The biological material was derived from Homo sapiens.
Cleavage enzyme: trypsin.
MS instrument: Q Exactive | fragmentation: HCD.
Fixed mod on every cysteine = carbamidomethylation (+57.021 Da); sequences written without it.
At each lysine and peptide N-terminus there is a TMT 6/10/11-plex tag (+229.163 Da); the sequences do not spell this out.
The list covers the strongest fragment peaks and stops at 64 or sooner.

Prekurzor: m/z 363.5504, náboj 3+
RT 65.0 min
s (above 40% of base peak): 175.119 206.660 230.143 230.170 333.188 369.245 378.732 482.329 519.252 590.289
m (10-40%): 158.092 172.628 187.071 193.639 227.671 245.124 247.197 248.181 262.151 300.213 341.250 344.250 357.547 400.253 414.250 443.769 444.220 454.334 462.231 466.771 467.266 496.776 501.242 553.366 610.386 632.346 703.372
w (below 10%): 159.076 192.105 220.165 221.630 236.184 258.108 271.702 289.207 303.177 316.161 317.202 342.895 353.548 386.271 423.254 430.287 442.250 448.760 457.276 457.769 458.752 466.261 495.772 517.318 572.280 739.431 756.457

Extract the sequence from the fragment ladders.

The precursor, m/z 363.5504 with charge state 3+, has neutral mass 1087.629 Da.

Series: y; read from: C-terminus; start: water plus a proton (19.018):
y1 175.119: +156.101 = R
y2 262.151: +87.032 = S
y3 333.188: +71.037 = A
y4 462.231: +129.043 = E
y5 519.252: +57.021 = G
y6 590.289: +71.037 = A
y7 703.372: +113.083 = L/I
Remaining mass between the last y ion and MH+: 385.26 = R with the terminal +229.16

From a start of one proton (1.007), the b ions read from the N-terminal end:
b1 386.271: +385.264 = R with the terminal +229.16
b 756.457: +370.186 = an unresolved gap
Between the last b ion and the whole peptide (MH+ - H2O): 314.17 = an unresolved gap

The match is the peptide RIAGEASR. Its calculated mass is 1087.630 Da. The masses do not tell L from I, so that choice is not read from the ladders.

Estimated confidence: 0.99
Peak labels: 158.09 [y1-17]; 159.08 [internal-AS]; 175.12 [y1]; 187.07 [internal-GE]; 193.64 [b1^2]; 230.17 [cleaved tag]; 245.12 [y2-17]; 258.11 [internal-AGE]; 262.15 [y2]; 316.16 [y3-17]; 333.19 [y3]; 357.55 [p-18^3]; 378.73 [b5^2]; 386.27 [b1]; 414.25 [b6^2]; 444.22 [y4-18]; 448.76 [b7-18^2]; 457.77 [b7^2]; 462.23 [y4]; 482.33 [b2-17]; 501.24 [y5-18]; 519.25 [y5]; 553.37 [b3-17]; 572.28 [y6-18]; 590.29 [y6]; 610.39 [b4-17]; 703.37 [y7]; 739.43 [b5-17]; 756.46 [b5]